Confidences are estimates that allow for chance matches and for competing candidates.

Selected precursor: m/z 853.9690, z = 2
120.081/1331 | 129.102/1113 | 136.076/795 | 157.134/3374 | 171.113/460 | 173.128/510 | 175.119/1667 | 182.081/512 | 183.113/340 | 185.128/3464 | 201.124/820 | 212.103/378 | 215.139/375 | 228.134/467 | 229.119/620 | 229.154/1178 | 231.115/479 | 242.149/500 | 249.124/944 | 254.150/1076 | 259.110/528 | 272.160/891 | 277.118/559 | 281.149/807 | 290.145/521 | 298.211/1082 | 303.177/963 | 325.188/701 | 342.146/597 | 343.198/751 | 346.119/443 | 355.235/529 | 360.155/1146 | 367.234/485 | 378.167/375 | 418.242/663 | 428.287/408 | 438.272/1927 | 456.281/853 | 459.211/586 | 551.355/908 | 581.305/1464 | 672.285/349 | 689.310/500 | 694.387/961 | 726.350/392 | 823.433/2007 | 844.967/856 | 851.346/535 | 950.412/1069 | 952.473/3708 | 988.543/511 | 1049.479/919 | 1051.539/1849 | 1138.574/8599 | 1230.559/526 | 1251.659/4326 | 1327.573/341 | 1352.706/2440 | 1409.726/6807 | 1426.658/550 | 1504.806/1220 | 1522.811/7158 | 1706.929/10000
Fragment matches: 175.119 (y1 +R) | 290.145 (y2 +D) | 418.242 (y3 +K) | 581.305 (y4 +Y) | 694.387 (y5 +I) | 823.433 (y6 +E) | 952.473 (y7 +E) | 1051.539 (y8 +V) | 1138.574 (y9 +S) | 1251.659 (y10 +L) | 1352.706 (y11 +T) | 1409.726 (y12 +G) | 1522.811 (y13 +L) | 185.128 (b2 +AI) | 298.211 (b3 +L) | 355.235 (b4 +G) | 456.281 (b5 +T) | 1504.806 (y13-H2O) | 438.272 (b5-H2O) | 551.355 (b6-H2O) | 157.134 (a2) | 428.287 (a5) | 844.967 (precursor-H2O++) | 1706.929 (precursor) | 171.113 (internal LG) | 173.128 (internal LS-CO) | 183.113 (internal LS-H2O) | 201.124 (internal LS) | 215.139 (internal TL) | 229.119 (internal VE) | 254.150 (internal LGT-H2O) | 272.160 (internal LGT) | 136.076 (imm. Y)
Top hit: AILGTLSVEEIYKDR
Posterior probability: 99%
Other contenders: none in contention
Chemical formula: C76H127N19O25 | Theoretical neutral mass: 1705.9251 Da | Mass error: -0.9 ppm | Share of listed intensity explained: 78% | From protein: Band 7 domain-containing protein (NEMVEDRAFT_v1g189130, A7SF43) | Position in protein: 113-127 | Species: Nematostella vectensis | Measured neutral mass: 1705.923 Da

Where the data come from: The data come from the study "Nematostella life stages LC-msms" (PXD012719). This one is from Nematostella vectensis. Digest: trypsin. For these measurements the instrument was Q Exactive. Processing: isotope clusters collapsed and converted to charge 1; other peaks left as measured.